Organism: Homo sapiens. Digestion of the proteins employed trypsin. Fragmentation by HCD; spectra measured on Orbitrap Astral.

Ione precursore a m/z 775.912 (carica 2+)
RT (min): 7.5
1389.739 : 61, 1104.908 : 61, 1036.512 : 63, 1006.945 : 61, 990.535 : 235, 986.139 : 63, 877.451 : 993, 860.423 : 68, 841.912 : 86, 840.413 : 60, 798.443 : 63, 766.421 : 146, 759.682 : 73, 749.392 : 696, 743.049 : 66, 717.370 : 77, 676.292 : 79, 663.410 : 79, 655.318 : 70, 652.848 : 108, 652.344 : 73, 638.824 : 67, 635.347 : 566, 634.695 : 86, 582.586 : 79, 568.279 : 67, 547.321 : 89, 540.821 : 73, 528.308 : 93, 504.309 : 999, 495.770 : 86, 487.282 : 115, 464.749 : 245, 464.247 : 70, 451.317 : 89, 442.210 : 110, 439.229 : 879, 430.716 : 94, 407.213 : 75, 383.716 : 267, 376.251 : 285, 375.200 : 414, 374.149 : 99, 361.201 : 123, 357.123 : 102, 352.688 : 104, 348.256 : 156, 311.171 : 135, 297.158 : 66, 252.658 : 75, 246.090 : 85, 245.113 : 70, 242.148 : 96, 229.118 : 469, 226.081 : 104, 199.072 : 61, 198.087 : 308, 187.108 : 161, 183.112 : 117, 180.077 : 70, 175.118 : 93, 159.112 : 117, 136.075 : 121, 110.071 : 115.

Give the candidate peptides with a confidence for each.
[+304.2071]-AQMNQIQSVEV
Assignment confidence: 99%

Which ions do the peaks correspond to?
internal-SV-CO at 159.112 | internal-SV at 187.108 | y(2)-H2O at 229.118 | internal-QI at 242.148 | internal-MN at 246.090 | a(1) at 348.256 | internal-QMN at 374.149 | b(1) at 376.251 | b(2)-NH3 at 487.282 | b(2) at 504.309 | b(3) at 635.347 | b(4) at 749.392 | b(5)-NH3 at 860.423 | b(5) at 877.451 | b(6) at 990.535

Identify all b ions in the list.
b1, b2, b3, b4, b5 and b6.

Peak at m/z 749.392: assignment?
What appears at m/z 749.392 is b(4), namely the first 4 residues (AQMN), charge 1+.